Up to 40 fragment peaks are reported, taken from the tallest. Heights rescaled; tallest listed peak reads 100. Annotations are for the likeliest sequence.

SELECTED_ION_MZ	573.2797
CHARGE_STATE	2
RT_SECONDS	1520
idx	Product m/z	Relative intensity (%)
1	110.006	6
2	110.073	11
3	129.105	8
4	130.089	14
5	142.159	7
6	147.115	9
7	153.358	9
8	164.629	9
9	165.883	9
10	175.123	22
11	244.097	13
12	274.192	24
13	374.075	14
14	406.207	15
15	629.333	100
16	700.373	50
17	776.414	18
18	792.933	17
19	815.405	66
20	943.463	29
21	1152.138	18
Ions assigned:
m/z 175.123: y1 +R
m/z 274.192: y2 +V
m/z 629.333: y5 +PEE
m/z 700.373: y6 +A
m/z 815.405: y7 +D
m/z 943.463: y8 +Q
m/z 244.097: internal QD
Suggested sequence: TTQDAPEEVR
ID confidence: high
Other candidates: none
Modifications: none
Molecular formula: C46H76N14O20
Calculated mass: 1144.5360 Da
Precursor mass error: +7.7 ppm
Matched intensity: 65%
Bond coverage: 6 of 9
Source protein: Spliceosome-associated protein CWC15 homolog (CWC15, Q9P013)

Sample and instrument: The sample was sourced from Homo sapiens. Which fragmentation method? HCD.